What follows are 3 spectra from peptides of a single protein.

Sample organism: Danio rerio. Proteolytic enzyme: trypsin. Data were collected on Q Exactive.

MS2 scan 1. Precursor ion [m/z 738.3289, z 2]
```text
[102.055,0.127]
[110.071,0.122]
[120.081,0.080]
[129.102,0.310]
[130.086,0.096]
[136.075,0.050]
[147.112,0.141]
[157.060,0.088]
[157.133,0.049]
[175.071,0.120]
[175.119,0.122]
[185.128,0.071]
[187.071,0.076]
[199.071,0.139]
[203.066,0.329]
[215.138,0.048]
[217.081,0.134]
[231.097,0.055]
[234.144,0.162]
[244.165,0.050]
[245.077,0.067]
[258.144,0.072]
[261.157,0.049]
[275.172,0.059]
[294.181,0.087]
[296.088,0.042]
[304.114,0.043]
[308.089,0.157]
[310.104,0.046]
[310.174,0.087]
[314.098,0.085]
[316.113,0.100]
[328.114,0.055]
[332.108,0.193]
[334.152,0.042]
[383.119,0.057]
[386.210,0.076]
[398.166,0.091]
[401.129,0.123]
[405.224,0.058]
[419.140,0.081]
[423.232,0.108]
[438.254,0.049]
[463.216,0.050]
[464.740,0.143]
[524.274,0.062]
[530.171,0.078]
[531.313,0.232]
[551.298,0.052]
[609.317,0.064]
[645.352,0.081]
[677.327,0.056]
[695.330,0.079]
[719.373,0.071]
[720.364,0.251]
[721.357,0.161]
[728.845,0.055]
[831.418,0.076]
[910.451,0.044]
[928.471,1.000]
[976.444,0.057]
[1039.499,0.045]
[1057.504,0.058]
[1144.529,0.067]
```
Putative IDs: {"SDESEPGENPSISK": "very high, 99%"}
Interpreted peaks:
```text
[102.055,0.127] imm E
[110.071,0.122] unknown
[120.081,0.080] unknown
[129.102,0.310] y1-H2O
[130.086,0.096] y1-NH3
[136.075,0.050] unknown
[147.112,0.141] y1
[157.060,0.088] unknown
[157.133,0.049] unknown
[175.071,0.120] a2
[175.119,0.122] unknown
[185.128,0.071] unknown
[187.071,0.076] internal GE
[199.071,0.139] internal ES-H2O
[203.066,0.329] b2
[215.138,0.048] unknown
[217.081,0.134] internal ES
[231.097,0.055] unknown
[234.144,0.162] y2
[244.165,0.050] unknown
[245.077,0.067] internal DE
[258.144,0.072] unknown
[261.157,0.049] unknown
[275.172,0.059] unknown
[294.181,0.087] unknown
[296.088,0.042] unknown
[304.114,0.043] a3
[308.089,0.157] unknown
[310.104,0.046] unknown
[310.174,0.087] unknown
[314.098,0.085] b3-H2O
[316.113,0.100] unknown
[328.114,0.055] unknown
[332.108,0.193] b3
[334.152,0.042] unknown
[383.119,0.057] unknown
[386.210,0.076] unknown
[398.166,0.091] internal PGEN
[401.129,0.123] b4-H2O
[405.224,0.058] unknown
[419.140,0.081] b4
[423.232,0.108] unknown
[438.254,0.049] unknown
[463.216,0.050] unknown
[464.740,0.143] y9++
[524.274,0.062] unknown
[530.171,0.078] b5-H2O
[531.313,0.232] y5
[551.298,0.052] unknown
[609.317,0.064] unknown
[645.352,0.081] y6
[677.327,0.056] unknown
[695.330,0.079] unknown
[719.373,0.071] unknown
[720.364,0.251] unknown
[721.357,0.161] unknown
[728.845,0.055] unknown
[831.418,0.076] y8
[910.451,0.044] unknown
[928.471,1.000] y9
[976.444,0.057] unknown
[1039.499,0.045] y10-H2O
[1057.504,0.058] y10
[1144.529,0.067] unknown
```

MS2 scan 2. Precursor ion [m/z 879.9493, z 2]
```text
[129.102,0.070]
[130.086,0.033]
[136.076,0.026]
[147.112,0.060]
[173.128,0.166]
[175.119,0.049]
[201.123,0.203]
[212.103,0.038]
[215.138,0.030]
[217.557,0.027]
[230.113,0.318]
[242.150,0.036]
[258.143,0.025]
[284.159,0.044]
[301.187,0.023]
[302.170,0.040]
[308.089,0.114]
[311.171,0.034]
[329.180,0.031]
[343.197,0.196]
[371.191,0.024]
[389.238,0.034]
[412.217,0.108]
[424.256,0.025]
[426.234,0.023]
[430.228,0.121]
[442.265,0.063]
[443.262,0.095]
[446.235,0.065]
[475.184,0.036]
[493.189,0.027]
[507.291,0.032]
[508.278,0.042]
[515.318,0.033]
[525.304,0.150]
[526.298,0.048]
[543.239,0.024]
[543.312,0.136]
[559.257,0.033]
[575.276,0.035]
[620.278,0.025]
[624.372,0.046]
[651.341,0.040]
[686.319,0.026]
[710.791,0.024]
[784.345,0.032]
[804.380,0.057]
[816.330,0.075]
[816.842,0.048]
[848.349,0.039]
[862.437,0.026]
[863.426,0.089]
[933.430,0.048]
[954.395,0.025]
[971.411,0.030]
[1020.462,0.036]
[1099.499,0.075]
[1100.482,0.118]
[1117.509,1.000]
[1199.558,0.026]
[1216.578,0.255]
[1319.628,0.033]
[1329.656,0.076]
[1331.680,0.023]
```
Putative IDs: {"TVTQIVPSETQENGQK": "very high, 99%"}
Interpreted peaks:
```text
[129.102,0.070] y1-H2O
[130.086,0.033] y1-NH3
[136.076,0.026] unknown
[147.112,0.060] y1
[173.128,0.166] a2
[175.119,0.049] unknown
[201.123,0.203] b2
[212.103,0.038] internal TQ-H2O
[215.138,0.030] unknown
[217.557,0.027] unknown
[230.113,0.318] internal TQ
[242.150,0.036] internal QI
[258.143,0.025] y2-NH3
[284.159,0.044] b3-H2O
[301.187,0.023] unknown
[302.170,0.040] b3
[308.089,0.114] unknown
[311.171,0.034] internal VTQ-H2O
[329.180,0.031] internal VTQ
[343.197,0.196] internal TQI
[371.191,0.024] unknown
[389.238,0.034] unknown
[412.217,0.108] b4-H2O
[424.256,0.025] unknown
[426.234,0.023] unknown
[430.228,0.121] b4
[442.265,0.063] internal VTQI
[443.262,0.095] unknown
[446.235,0.065] y4
[475.184,0.036] unknown
[493.189,0.027] unknown
[507.291,0.032] unknown
[508.278,0.042] unknown
[515.318,0.033] a5
[525.304,0.150] b5-H2O
[526.298,0.048] unknown
[543.239,0.024] internal PSETQ
[543.312,0.136] b5
[559.257,0.033] y10++
[575.276,0.035] y5
[620.278,0.025] unknown
[624.372,0.046] b6-H2O
[651.341,0.040] unknown
[686.319,0.026] unknown
[710.791,0.024] unknown
[784.345,0.032] unknown
[804.380,0.057] y7
[816.330,0.075] unknown
[816.842,0.048] unknown
[848.349,0.039] unknown
[862.437,0.026] unknown
[863.426,0.089] unknown
[933.430,0.048] y8
[954.395,0.025] unknown
[971.411,0.030] unknown
[1020.462,0.036] y9
[1099.499,0.075] y10-H2O
[1100.482,0.118] y10-NH3
[1117.509,1.000] y10
[1199.558,0.026] y11-NH3
[1216.578,0.255] y11
[1319.628,0.033] unknown
[1329.656,0.076] y12
[1331.680,0.023] unknown
```

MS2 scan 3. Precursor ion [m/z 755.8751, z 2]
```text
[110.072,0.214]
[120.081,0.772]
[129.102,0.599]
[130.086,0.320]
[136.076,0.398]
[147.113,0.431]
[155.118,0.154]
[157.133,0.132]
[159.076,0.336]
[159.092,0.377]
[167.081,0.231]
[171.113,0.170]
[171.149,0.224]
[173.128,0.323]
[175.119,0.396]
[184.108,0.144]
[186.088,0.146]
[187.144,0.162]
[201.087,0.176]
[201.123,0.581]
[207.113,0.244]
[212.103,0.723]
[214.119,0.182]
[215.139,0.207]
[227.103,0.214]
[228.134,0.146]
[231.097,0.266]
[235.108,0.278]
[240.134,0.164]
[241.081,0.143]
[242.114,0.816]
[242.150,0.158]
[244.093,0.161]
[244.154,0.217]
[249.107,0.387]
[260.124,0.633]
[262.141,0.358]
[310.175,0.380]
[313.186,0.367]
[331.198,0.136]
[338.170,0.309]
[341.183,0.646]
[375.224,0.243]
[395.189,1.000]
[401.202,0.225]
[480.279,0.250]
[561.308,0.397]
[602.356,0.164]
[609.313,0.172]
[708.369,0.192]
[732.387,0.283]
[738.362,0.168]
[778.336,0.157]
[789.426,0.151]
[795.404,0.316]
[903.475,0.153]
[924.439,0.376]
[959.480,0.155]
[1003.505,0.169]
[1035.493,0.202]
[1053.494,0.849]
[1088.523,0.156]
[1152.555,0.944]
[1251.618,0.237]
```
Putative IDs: {"TGTVVEESFWIDK": "very high, 99%"}
Interpreted peaks:
```text
[110.072,0.214] unknown
[120.081,0.772] imm F
[129.102,0.599] y1-H2O
[130.086,0.320] y1-NH3
[136.076,0.398] unknown
[147.113,0.431] y1
[155.118,0.154] unknown
[157.133,0.132] unknown
[159.076,0.336] b2
[159.092,0.377] imm W
[167.081,0.231] unknown
[171.113,0.170] unknown
[171.149,0.224] unknown
[173.128,0.323] internal TV-CO
[175.119,0.396] unknown
[184.108,0.144] unknown
[186.088,0.146] unknown
[187.144,0.162] unknown
[201.087,0.176] unknown
[201.123,0.581] internal TV
[207.113,0.244] internal SF-CO
[212.103,0.723] unknown
[214.119,0.182] unknown
[215.139,0.207] unknown
[227.103,0.214] unknown
[228.134,0.146] unknown
[231.097,0.266] unknown
[235.108,0.278] internal SF
[240.134,0.164] unknown
[241.081,0.143] unknown
[242.114,0.816] b3-H2O
[242.150,0.158] unknown
[244.093,0.161] unknown
[244.154,0.217] unknown
[249.107,0.387] unknown
[260.124,0.633] b3
[262.141,0.358] y2
[310.175,0.380] unknown
[313.186,0.367] unknown
[331.198,0.136] unknown
[338.170,0.309] unknown
[341.183,0.646] b4-H2O
[375.224,0.243] y3
[395.189,1.000] unknown
[401.202,0.225] unknown
[480.279,0.250] unknown
[561.308,0.397] y4
[602.356,0.164] unknown
[609.313,0.172] unknown
[708.369,0.192] y5
[732.387,0.283] unknown
[738.362,0.168] unknown
[778.336,0.157] unknown
[789.426,0.151] unknown
[795.404,0.316] y6
[903.475,0.153] unknown
[924.439,0.376] y7
[959.480,0.155] unknown
[1003.505,0.169] unknown
[1035.493,0.202] unknown
[1053.494,0.849] y8
[1088.523,0.156] unknown
[1152.555,0.944] y9
[1251.618,0.237] y10
```

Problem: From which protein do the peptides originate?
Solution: Uncharacterized protein acin1a isoform X1 (acin1a, A0A8M2BIJ9).